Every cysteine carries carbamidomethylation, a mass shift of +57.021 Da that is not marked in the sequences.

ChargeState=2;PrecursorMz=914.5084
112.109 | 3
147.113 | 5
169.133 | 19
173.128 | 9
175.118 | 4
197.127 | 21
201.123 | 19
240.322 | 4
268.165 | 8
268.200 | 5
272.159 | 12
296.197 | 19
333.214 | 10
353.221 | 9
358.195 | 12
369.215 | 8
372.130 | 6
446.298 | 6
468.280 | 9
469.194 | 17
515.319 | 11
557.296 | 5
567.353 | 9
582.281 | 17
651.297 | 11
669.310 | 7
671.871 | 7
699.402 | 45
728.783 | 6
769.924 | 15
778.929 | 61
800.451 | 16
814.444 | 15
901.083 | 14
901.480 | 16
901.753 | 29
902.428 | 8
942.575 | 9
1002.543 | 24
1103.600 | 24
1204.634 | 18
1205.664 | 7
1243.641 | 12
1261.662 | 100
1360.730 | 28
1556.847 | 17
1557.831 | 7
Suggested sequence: SLAPVVGTTTTTPSPSAIK (99%)
Formula: C80H138N20O28; Calculated mass: 1826.9989 Da; Cleavage: one end was not made by the enzyme; Order not fixed by the main ion series: S1-L2, P13-S14, P15-I18
What each peak is:
- 1261.662: y13
- 778.929: y16^2
- 699.402: y7
- 1360.730: y14
- 1002.543: y10
- 1103.600: y11
- 197.127: internal PV
- 169.133: internal PV-CO
- 296.197: internal PVV
- 201.123: b2
- 1204.634: y12
- 1556.847: y16
- 800.451: y8
- 769.924: y16-H2O^2
- 814.444: y17^2
- 1243.641: y13-H2O
- 272.159: b3
- 515.319: y5
- 468.280: b5
- 173.128: a2
- 567.353: b6
- 268.165: internal APV
- 369.215: b4
- 671.871: y14-H2O^2
- 147.113: y1

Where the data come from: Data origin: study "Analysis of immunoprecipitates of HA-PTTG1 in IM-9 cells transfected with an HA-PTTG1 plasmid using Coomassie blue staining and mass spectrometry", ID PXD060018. Material from Homo sapiens was analysed. Sample conditions: strain: IM-9; material: cells; genotype: overexpression of HA-PTTG1; treatment: anti-HA immunoprecipitation (bait HA-PTTG1); extract: anti-HA agarose immunoprecipitate, SDS-PAGE gel bands. The digesting enzyme was trypsin. MS/MS on LTQ Orbitrap, fragmentation by HCD.